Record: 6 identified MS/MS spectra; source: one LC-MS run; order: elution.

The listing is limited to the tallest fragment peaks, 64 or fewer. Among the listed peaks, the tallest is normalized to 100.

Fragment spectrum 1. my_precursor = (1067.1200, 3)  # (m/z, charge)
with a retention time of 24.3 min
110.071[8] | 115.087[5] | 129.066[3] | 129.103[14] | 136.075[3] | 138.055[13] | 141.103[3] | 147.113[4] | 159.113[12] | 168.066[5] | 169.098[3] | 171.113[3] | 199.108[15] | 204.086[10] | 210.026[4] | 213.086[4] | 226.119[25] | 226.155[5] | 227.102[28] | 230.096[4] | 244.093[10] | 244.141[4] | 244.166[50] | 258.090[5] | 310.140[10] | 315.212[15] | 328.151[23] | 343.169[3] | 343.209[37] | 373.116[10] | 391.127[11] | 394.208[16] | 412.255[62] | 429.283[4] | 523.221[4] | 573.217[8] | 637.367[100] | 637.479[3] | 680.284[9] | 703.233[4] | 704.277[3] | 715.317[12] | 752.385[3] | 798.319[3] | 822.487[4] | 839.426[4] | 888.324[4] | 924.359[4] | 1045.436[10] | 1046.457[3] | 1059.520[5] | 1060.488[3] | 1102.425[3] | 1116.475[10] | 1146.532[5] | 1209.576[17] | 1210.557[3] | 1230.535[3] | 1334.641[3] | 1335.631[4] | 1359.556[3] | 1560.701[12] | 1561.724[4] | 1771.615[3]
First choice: [+42.0106]-RSVPC[+57.0215]DSNEANEMMPETPTGDSDPQPAPK
Reliability: 90%
Modifications: acetylation on the N-terminus and carbamidomethylation on C5
Ions assigned: 129.103 y1-H2O, 147.113 y1, 226.155 y2-H2O, 244.166 y2, 310.140 int. PET-H2O, 328.151 int. PET, 373.116 int. PC[+57.0215]D, 394.208 int. PQPA, 412.255 y4, 573.217 int. PTGDSD, 637.367 y6, 703.233 int. PC[+57.0215]DSNE, 839.426 y8, 1209.576 y12, 1359.556 y25^2

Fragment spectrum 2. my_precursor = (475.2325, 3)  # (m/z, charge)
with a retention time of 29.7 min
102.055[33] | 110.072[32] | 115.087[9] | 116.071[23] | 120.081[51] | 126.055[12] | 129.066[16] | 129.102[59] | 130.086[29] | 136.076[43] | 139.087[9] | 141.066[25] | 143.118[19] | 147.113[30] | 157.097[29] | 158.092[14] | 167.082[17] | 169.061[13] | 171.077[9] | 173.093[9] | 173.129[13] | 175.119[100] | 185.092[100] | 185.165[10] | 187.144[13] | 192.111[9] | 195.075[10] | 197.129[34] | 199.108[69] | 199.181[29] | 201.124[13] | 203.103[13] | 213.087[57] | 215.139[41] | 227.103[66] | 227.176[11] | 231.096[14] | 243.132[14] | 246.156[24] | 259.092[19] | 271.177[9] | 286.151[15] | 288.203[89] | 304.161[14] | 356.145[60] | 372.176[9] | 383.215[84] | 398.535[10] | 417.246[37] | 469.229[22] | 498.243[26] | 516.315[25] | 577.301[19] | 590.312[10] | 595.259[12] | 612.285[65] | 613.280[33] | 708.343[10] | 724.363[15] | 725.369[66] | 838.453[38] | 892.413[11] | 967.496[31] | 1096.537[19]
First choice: [+42.0106]-TSPEELLNDHAR
Reliability: 99%
Modifications: acetylation on the N-terminus
Ions assigned: 102.055 Imm-E, 110.072 Imm-H, 116.071 a1, 158.092 y1-NH3, 175.119 y1, 192.111 y3^2, 203.103 a2, 213.087 b2-H2O, 231.096 b2, 246.156 y2, 356.145 int. PEE, 372.176 int. EEL, 383.215 y3, 398.535 y10^3, 469.229 prec-H2O^3, 498.243 y4, 595.259 y5-NH3, 612.285 y5, 708.343 y6-NH3, 725.369 y6, 838.453 y7, 967.496 y8, 1096.537 y9

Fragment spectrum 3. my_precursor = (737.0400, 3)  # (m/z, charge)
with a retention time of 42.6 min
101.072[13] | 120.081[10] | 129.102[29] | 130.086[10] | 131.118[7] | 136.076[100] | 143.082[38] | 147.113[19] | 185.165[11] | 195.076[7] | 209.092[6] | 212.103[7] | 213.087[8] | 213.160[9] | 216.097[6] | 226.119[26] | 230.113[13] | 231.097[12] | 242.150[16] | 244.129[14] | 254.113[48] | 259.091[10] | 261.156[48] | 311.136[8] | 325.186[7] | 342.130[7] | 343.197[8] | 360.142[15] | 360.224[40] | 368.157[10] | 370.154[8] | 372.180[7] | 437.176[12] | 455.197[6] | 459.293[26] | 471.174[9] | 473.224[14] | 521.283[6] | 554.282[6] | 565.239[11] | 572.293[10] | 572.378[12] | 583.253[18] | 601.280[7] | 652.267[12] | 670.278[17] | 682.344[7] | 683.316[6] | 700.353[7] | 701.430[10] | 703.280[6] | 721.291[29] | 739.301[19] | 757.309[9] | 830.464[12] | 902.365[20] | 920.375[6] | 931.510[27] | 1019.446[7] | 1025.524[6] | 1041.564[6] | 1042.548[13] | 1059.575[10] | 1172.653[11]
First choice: [+42.0106]-TQGGSQSSYVLQTEELVVNK
Reliability: 99%
Modifications: acetylation on the N-terminus
Ions assigned: 101.072 Imm-Q, 129.102 y1-H2O, 130.086 y1-NH3, 136.076 Imm-Y, 147.113 y1, 185.165 int. VL-CO, 212.103 int. QT-H2O, 213.087 int. TE-H2O, 213.160 int. VL, 216.097 int. SQ, 230.113 int. QT, 231.097 int. TE, 242.150 int. LQ, 244.129 a2, 254.113 b2-H2O, 259.091 int. EE, 261.156 y2, 311.136 b3-H2O, 342.130 int. TEE-H2O, 343.197 y3-NH3, 360.142 int. TEE, 360.224 y3, 368.157 b4-H2O, 372.180 int. EEL, 459.293 y4, 473.224 int. TEEL, 521.283 y9-H2O^2, 572.378 y5, 583.253 b6-H2O, 670.278 b7-H2O, 757.309 b8-H2O, 830.464 y7, 920.375 b9-H2O, 931.510 y8, 1019.446 b10-H2O, 1041.564 y9-H2O, 1042.548 y9-NH3, 1059.575 y9, 1172.653 y10

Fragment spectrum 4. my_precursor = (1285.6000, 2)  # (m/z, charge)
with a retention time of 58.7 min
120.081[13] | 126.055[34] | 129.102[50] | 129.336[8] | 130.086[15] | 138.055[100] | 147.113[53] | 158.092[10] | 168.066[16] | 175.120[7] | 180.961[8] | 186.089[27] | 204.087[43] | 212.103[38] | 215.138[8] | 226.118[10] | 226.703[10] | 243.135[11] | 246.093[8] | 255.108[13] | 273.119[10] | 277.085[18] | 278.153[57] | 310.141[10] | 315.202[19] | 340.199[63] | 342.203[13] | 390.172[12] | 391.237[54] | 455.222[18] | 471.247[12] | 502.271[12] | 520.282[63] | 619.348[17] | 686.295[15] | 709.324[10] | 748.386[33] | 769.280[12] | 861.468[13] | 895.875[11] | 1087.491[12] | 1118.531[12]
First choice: NASPNKDC[+57.0215]AFNTLM[+15.9949]ELEVELMK
Reliability: 90%
Modifications: carbamidomethylation on C8 and oxidation on M14
Ions assigned: 120.081 Imm-F, 129.102 y1-H2O, 130.086 y1-NH3, 147.113 y1, 158.092 a2, 186.089 b2, 212.103 int. PN, 215.138 int. TL, 243.135 int. EL, 255.108 b3-H2O, 273.119 b3, 277.085 int. M[+15.9949]E, 278.153 y2, 340.199 int. PNK, 342.203 int. LEV, 390.172 int. LM[+15.9949]E, 391.237 y3, 455.222 int. PNKD, 471.247 int. ELEV, 502.271 y4-H2O, 520.282 y4, 619.348 y5, 686.295 int. PNKDC[+57.0215]A, 709.324 b7-H2O, 748.386 y6, 861.468 y7

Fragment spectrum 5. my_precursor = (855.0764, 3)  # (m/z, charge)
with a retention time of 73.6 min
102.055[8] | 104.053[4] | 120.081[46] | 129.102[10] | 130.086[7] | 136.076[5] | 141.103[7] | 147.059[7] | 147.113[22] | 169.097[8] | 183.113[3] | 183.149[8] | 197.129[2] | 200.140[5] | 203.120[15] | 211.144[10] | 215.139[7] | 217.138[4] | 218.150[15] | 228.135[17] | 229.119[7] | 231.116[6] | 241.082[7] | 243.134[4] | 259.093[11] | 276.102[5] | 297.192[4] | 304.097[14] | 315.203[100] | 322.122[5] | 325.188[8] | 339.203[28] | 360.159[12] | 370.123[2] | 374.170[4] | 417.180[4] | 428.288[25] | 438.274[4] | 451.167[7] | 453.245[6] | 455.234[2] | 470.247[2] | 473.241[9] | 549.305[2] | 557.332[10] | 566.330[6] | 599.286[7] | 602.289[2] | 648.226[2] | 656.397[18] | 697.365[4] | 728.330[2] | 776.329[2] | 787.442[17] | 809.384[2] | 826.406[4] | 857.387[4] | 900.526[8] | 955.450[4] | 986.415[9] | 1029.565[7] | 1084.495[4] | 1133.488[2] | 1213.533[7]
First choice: [+43.0058]-INPLQMEEEEFMEIMVEIPAK
Reliability: 90%
Modifications: carbamylation on the N-terminus
Ions assigned: 102.055 Imm-E, 104.053 Imm-M, 120.081 Imm-F, 129.102 a1, 130.086 y1-NH3, 141.103 int. PA-CO, 147.113 y1, 169.097 int. PA, 183.149 int. PL-CO, 200.140 y2-H2O, 203.120 int. MV-CO, 211.144 int. PL, 215.139 int. EI-CO, 218.150 y2, 229.119 int. VE, 231.116 int. MV, 241.082 int. EE-H2O, 243.134 int. EI, 259.093 int. EE, 297.192 y3-H2O, 315.203 y3, 325.188 int. NPL, 339.203 int. PLQ, 360.159 int. MVE, 428.288 y4, 453.245 int. NPLQ, 470.247 int. PLQM, 473.241 int. EIMV, 557.332 y5, 599.286 int. PLQME, 656.397 y6, 728.330 int. PLQMEE, 787.442 y7, 900.526 y8, 1029.565 y9

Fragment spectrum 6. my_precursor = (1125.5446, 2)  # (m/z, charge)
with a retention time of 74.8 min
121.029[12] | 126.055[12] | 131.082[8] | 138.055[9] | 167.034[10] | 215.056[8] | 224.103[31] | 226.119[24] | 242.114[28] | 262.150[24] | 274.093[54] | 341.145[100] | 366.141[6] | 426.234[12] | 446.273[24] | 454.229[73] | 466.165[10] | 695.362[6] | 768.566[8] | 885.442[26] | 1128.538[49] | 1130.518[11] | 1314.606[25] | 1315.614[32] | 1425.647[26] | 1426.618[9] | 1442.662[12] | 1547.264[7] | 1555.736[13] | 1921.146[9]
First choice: [+42.0106]-AQPQDLIQWGADYFEALSR
Reliability: 90%
Modifications: acetylation on the N-terminus
Ions assigned: 224.103 b2-H2O, 242.114 b2, 262.150 y2, 341.145 int. PQD, 446.273 y4, 454.229 int. PQDL, 885.442 y7, 1128.538 y10, 1314.606 y11, 1315.614 y11 isotope, 1425.647 y12-NH3, 1442.662 y12, 1555.736 y13

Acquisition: The sample derives from Homo sapiens. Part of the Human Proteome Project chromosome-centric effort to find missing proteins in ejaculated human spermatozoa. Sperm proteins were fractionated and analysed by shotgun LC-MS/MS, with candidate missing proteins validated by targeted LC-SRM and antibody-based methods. Digestion enzyme: trypsin. Spectra were acquired by HCD fragmentation.